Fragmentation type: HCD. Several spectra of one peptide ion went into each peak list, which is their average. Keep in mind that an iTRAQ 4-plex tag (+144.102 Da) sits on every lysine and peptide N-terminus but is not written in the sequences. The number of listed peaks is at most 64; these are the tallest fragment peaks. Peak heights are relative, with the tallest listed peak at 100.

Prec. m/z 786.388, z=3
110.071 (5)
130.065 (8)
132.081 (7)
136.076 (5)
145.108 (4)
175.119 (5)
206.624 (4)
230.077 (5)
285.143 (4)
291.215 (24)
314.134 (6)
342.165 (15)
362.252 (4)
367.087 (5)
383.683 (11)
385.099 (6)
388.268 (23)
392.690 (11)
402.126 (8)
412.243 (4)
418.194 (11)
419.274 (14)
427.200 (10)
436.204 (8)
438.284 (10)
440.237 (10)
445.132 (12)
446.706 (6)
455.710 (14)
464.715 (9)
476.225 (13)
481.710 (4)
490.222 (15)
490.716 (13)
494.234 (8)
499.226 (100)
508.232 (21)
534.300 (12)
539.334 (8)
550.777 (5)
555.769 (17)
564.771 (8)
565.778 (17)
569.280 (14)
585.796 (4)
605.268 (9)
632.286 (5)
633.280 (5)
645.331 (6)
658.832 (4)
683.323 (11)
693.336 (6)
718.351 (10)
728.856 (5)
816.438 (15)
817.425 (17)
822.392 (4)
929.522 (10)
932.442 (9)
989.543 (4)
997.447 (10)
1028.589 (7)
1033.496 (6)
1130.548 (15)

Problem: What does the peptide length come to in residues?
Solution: A total of 20 residues.

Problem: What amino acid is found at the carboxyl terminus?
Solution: That is arginine (R).

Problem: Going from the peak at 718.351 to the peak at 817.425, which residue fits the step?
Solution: A gap of 99.074 fits valine (V), residue mass 99.068.

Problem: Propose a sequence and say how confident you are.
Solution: ASHENTSGSLVPTDVLEWDR (prob. 99%)

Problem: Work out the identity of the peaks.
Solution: imm H at 110.071, cleaved tag at 145.108, y1 at 175.119, b4(2+) at 285.143, internal-PTD at 314.134, b5(2+) at 342.165, b6-H2O(2+) at 383.683, b6(2+) at 392.690, a3 at 412.243, b7-H2O(2+) at 427.200, b7(2+) at 436.204, b3 at 440.237, b8-H2O(2+) at 455.710, b8(2+) at 464.715, y3 at 476.225, b9-H2O(2+) at 499.226, b9(2+) at 508.232, b10-H2O(2+) at 555.769, b10(2+) at 564.771, y9(2+) at 565.778, b4 at 569.280, y4 at 605.268, b5 at 683.323, y5 at 718.351, y6 at 817.425, y7 at 932.442, b9-H2O at 997.447, y8 at 1033.496, y9 at 1130.548

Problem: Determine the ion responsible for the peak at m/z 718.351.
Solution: The ion y5 accounts for m/z 718.351: the last 5 residues (LEWDR), charge 1+.